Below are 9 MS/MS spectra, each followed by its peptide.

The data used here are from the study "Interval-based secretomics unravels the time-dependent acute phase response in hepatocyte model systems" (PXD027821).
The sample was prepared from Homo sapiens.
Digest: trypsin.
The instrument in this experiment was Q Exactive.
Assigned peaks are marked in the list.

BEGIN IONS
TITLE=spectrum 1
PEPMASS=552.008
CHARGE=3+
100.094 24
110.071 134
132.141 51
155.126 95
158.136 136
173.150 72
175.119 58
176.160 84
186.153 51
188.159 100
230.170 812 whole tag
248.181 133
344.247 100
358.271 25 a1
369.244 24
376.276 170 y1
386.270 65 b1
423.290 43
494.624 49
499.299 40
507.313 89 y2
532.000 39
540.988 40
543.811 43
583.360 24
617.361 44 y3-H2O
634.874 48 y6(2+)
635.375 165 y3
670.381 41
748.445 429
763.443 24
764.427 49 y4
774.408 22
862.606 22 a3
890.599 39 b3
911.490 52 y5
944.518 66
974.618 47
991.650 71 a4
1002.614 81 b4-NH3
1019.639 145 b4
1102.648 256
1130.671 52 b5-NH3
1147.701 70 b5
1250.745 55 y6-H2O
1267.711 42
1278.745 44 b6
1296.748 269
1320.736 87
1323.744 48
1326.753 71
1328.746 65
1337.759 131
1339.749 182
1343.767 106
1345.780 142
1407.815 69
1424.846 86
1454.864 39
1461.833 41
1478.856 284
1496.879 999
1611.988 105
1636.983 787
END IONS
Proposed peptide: [+229.1629]-RK[+229.1629]FEQMK[+229.1629], 90%
Modified residues: a TMT 6/10/11-plex tag on the N-terminus, a TMT 6/10/11-plex tag on K2 and a TMT 6/10/11-plex tag on K7; Elemental formula: C66[13C]12H131N16[15N]3O17S; Monoisotopic mass: 1653.0005 Da; Backbone bonds with an ion: 6 of 6; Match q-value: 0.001; Residues whose order the peaks leave open: none

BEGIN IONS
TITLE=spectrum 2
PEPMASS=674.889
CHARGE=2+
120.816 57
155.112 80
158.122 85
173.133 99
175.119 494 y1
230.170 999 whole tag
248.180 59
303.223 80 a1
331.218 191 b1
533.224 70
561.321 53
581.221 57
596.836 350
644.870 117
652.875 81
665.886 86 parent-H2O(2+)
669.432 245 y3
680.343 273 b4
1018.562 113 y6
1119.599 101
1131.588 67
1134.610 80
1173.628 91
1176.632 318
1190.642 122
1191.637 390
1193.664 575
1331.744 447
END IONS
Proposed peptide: [+229.1629]-TYGEHK[+229.1629]R, 85% / other, 15%
Modified residues: a TMT 6/10/11-plex tag on the N-terminus and a TMT 6/10/11-plex tag on K6; Elemental formula: C54[13C]8H99N15[15N]2O16; Monoisotopic mass: 1347.7665 Da; Backbone bonds with an ion: 3 of 6; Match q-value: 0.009; Residues whose order the peaks leave open: Y2-E4, H5-K6

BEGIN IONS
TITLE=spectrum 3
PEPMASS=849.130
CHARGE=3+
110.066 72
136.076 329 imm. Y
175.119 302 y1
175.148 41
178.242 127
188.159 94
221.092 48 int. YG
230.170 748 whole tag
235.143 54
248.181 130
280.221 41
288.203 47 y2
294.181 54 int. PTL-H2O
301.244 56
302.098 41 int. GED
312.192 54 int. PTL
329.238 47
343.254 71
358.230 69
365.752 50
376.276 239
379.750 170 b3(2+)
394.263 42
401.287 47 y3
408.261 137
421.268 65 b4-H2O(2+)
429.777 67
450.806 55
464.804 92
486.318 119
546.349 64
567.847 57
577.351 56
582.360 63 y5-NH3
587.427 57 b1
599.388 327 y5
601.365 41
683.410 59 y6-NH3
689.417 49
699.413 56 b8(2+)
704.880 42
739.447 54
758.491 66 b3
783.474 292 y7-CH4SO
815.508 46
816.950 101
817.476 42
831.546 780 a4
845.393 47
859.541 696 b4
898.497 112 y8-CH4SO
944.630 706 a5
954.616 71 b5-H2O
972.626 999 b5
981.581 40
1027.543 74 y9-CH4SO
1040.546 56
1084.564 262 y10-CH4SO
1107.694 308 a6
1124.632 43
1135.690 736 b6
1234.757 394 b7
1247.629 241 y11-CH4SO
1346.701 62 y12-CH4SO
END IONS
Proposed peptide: [+229.1629]-K[+229.1629]GNTLYVYGEDM[+15.9949]TPTLLR, 99%
Modified residues: a TMT 6/10/11-plex tag on the N-terminus, a TMT 6/10/11-plex tag on K1 and oxidation on M12; Elemental formula: C108[13C]8H187N25[15N]2O34S; Monoisotopic mass: 2544.3664 Da; Backbone bonds with an ion: 11 of 17; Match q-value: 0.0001; Residues whose order the peaks leave open: G2-N3, G9-T13, P14-T15

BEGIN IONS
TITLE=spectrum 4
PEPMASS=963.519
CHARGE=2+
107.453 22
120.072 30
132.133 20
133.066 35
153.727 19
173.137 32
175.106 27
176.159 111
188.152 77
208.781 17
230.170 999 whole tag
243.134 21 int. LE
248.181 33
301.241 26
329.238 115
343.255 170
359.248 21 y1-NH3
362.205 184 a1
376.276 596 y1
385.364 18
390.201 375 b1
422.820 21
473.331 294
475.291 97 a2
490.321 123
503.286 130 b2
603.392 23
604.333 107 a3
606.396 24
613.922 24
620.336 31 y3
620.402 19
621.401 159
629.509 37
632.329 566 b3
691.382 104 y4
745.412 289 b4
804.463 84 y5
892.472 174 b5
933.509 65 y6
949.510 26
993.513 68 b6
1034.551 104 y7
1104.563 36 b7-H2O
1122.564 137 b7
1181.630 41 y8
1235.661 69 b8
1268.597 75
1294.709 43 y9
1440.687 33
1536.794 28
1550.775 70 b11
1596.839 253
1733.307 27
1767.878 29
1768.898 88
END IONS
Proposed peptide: [+229.1629]-C[+57.0215]LELFTELAEDK[+229.1629], 99%
Modified residues: a TMT 6/10/11-plex tag on the N-terminus, carbamidomethylation on C1 and a TMT 6/10/11-plex tag on K12; Elemental formula: C80[13C]8H142N16[15N]2O27S; Monoisotopic mass: 1925.0222 Da; Backbone bonds with an ion: 10 of 11; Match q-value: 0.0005; Residues whose order the peaks leave open: E10-D11

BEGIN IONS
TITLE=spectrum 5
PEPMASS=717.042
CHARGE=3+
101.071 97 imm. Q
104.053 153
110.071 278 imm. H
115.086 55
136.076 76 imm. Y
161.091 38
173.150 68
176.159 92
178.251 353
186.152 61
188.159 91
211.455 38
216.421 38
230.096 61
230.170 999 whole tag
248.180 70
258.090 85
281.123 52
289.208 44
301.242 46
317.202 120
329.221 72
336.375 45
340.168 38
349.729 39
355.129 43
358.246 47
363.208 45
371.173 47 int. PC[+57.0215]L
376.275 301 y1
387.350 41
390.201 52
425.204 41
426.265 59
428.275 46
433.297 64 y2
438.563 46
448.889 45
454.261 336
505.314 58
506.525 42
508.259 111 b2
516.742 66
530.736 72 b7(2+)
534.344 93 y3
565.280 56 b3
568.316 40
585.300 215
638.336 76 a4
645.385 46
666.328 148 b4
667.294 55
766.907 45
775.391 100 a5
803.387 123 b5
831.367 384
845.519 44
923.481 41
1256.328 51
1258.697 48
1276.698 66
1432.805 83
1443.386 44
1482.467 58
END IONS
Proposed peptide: [+229.1629]-YDGTHPC[+57.0215]LAAATQTGK[+229.1629], 99%
Modified residues: a TMT 6/10/11-plex tag on the N-terminus, carbamidomethylation on C7 and a TMT 6/10/11-plex tag on K16; Elemental formula: C87[13C]8H151N23[15N]2O29S; Monoisotopic mass: 2148.1039 Da; Backbone bonds with an ion: 8 of 15; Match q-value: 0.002; Residues whose order the peaks leave open: Y1-D2, P6-C7, L8-Q13

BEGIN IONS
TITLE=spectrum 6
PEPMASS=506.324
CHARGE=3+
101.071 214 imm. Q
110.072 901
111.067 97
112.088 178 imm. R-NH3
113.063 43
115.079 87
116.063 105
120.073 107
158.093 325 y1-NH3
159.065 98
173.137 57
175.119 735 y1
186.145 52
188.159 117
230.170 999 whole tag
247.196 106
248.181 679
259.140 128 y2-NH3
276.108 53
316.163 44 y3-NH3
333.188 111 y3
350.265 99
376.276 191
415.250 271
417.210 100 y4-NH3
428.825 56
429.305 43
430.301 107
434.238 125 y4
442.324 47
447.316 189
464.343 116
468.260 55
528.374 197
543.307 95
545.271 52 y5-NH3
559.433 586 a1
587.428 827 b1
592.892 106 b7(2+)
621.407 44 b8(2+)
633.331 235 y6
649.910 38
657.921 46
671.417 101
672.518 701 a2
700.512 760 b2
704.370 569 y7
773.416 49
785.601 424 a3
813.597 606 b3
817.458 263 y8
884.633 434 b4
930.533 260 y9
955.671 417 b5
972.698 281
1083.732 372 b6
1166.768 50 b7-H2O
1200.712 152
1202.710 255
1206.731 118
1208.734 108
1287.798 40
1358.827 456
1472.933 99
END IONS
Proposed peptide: [+229.1629]-K[+229.1629]LIAAQTGTR, 99%
Modified residues: a TMT 6/10/11-plex tag on the N-terminus and a TMT 6/10/11-plex tag on K1; Elemental formula: C61[13C]8H123N17[15N]2O18; Monoisotopic mass: 1515.9503 Da; Backbone bonds with an ion: 9 of 9; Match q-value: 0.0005; Residues whose order the peaks leave open: none

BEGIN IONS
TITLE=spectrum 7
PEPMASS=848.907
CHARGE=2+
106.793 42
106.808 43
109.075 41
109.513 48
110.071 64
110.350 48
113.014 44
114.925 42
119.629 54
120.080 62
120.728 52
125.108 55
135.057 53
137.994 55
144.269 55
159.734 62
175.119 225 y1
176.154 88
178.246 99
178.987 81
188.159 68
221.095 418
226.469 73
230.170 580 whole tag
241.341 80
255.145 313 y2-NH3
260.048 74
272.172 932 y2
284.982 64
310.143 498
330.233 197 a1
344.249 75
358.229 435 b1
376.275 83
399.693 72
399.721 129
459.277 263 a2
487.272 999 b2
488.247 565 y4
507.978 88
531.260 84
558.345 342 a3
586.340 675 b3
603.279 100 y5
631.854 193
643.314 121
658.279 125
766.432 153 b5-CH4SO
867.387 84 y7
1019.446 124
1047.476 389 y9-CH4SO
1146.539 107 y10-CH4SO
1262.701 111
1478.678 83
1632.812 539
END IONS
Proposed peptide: [+229.1629]-QEVPM[+15.9949]YTDSEPR, 99%
Modified residues: a TMT 6/10/11-plex tag on the N-terminus and oxidation on M5; Elemental formula: C69[13C]4H114N17[15N]O26S; Monoisotopic mass: 1695.7977 Da; Backbone bonds with an ion: 8 of 11; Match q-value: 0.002; Residues whose order the peaks leave open: P4-M5, Y6-T7, S9-E10

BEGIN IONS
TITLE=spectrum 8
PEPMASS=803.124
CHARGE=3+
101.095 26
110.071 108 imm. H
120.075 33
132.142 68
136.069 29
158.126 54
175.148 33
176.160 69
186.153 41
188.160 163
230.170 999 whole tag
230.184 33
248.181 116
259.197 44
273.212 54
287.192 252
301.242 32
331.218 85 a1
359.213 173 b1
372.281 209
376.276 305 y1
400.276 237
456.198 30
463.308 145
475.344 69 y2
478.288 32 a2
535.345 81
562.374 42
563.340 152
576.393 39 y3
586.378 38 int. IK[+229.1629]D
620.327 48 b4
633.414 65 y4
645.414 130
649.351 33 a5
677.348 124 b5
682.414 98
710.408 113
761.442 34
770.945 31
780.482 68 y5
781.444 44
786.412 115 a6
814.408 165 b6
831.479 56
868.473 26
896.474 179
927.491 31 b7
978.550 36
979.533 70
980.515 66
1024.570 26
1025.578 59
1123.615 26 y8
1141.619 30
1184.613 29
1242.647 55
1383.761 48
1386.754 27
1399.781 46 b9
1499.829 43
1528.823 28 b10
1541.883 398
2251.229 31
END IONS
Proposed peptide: [+229.1629]-EFGGGHIK[+229.1629]DEVFGTVK[+229.1629], 99%
Modified residues: a TMT 6/10/11-plex tag on the N-terminus, a TMT 6/10/11-plex tag on K8 and a TMT 6/10/11-plex tag on K16; Elemental formula: C102[13C]12H178N23[15N]3O30; Monoisotopic mass: 2406.3516 Da; Backbone bonds with an ion: 13 of 15; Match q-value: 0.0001; Residues whose order the peaks leave open: F2-G4

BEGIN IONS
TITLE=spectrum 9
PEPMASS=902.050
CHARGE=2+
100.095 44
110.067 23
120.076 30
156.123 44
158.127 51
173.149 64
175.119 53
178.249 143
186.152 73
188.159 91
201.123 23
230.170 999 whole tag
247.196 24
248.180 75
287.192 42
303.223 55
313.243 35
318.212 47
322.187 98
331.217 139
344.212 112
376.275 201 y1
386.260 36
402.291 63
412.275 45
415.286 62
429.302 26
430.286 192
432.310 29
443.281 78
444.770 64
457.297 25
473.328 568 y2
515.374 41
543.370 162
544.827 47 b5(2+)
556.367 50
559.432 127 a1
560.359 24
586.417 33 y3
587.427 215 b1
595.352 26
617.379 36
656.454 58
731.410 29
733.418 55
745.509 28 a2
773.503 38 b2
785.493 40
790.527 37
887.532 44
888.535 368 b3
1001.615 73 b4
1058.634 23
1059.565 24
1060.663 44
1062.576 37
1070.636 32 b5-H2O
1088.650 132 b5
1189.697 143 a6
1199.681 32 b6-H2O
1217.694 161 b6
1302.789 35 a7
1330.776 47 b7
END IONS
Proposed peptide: [+229.1629]-K[+229.1629]WDLSELPK[+229.1629], 99%
Modified residues: a TMT 6/10/11-plex tag on the N-terminus, a TMT 6/10/11-plex tag on K1 and a TMT 6/10/11-plex tag on K9; Elemental formula: C76[13C]12H142N15[15N]3O21; Monoisotopic mass: 1802.0911 Da; Backbone bonds with an ion: 8 of 8; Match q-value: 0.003; Residues whose order the peaks leave open: none